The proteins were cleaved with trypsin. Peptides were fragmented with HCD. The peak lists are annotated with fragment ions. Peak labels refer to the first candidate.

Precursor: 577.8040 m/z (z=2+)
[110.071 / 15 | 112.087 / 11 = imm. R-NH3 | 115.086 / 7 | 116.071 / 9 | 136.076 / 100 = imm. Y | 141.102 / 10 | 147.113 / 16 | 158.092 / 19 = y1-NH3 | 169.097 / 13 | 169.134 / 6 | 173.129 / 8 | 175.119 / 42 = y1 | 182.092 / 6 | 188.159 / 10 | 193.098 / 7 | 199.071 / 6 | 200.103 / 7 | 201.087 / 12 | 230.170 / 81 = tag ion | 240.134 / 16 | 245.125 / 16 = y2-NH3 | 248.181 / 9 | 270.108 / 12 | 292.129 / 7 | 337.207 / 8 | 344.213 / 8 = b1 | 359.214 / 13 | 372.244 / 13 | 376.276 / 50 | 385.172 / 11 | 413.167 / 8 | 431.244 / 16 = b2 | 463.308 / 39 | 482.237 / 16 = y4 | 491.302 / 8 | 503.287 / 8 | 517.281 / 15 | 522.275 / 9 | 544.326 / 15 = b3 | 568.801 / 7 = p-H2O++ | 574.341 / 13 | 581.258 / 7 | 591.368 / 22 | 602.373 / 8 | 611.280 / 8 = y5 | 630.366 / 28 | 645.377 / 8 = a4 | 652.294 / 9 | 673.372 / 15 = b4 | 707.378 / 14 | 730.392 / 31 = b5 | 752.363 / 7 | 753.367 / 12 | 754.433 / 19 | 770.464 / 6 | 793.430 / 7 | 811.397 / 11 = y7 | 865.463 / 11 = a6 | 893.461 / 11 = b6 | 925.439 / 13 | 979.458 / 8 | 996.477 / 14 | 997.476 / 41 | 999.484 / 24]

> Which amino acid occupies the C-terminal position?
It is arginine (R).

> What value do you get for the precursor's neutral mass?
Computed: 1153.593 Da. Method: (m/z − 1.00728) × 2.

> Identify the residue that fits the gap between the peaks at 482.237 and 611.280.
A gap of 129.043 fits glutamate (E), residue mass 129.043.

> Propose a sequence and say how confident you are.
[+229.1629]-NSLEGYSR (confident, 99%)

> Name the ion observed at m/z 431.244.
Assignment for m/z 431.244: b2, i.e. the first 2 residues (NS), charge 1+.

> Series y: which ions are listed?
y1, y4, y5 and y7.